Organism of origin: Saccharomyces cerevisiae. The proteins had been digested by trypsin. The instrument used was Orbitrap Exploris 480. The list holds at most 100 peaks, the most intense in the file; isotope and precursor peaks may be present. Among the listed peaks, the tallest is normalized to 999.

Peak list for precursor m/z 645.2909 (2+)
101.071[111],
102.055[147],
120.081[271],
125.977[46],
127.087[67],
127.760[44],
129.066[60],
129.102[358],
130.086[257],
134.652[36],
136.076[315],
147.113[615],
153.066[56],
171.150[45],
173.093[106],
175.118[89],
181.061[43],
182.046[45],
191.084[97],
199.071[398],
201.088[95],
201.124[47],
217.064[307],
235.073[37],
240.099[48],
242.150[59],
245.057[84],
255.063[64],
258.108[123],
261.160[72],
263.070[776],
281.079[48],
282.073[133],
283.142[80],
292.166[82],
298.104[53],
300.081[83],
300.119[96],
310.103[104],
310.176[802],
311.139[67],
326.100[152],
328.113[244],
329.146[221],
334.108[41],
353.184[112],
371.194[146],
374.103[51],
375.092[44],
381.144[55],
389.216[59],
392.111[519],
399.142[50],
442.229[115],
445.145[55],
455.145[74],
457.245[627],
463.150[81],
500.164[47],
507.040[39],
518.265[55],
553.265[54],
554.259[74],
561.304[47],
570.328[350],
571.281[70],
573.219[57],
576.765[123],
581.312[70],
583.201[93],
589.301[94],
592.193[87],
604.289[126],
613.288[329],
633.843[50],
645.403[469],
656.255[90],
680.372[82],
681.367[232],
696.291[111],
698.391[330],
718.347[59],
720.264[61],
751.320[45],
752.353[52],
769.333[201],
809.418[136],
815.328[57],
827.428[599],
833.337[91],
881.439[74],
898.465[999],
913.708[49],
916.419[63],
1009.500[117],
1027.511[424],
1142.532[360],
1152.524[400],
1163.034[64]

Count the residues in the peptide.
10 residues long.

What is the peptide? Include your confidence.
M(ox)DEAEQLFYK
ID confidence: high, 99%

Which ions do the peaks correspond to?
imm(Q) = 101.071 | imm(E) = 102.055 | imm(F) = 120.081 | y1-H2O+ = 129.102 | y1-NH3+ = 130.086 | imm(Y) = 136.076 | y1+ = 147.113 | internal-EA-CO = 173.093 | b2-CH4SO+ = 199.071 | internal-EA = 201.088 | a2+ = 235.073 | internal-EQ-H2O = 240.099 | internal-QL = 242.150 | b2-H2O+ = 245.057 | internal-EQ = 258.108 | internal-LF = 261.160 | b2+ = 263.070 | internal-FY-CO = 283.142 | y2-H2O+ = 292.166 | y2+ = 310.176 | internal-FY = 311.139 | b3-CH4SO+ = 328.113 | internal-AEQ = 329.146 | internal-EQL-H2O = 353.184 | internal-EQL = 371.194 | b3-H2O+ = 374.103 | internal-QLF = 389.216 | b3+ = 392.111 | internal-AEQL = 442.229 | b4-H2O+ = 445.145 | y3+ = 457.245 | b4+ = 463.150 | y4+ = 570.328 | b5+ = 592.193 | p-CH4SO++ = 613.288 | b6-CH4SO+ = 656.255 | y5-NH3+ = 681.367 | y5+ = 698.391 | b7-CH4SO+ = 769.333 | y6-H2O+ = 809.418 | b7-H2O+ = 815.328 | y6+ = 827.428 | b7+ = 833.337 | y7-NH3+ = 881.439 | y7+ = 898.465 | y8-H2O+ = 1009.500 | y8+ = 1027.511 | y9+ = 1142.532

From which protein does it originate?
ATP synthase subunit gamma, mitochondrial (ATP3, P38077), residues 77 to 86.

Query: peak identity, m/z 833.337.
You are looking at b7+ at m/z 833.337, which corresponds to the first 7 residues (MDEAEQL), charge 1+.

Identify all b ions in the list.
b2, b3, b4, b5 and b7.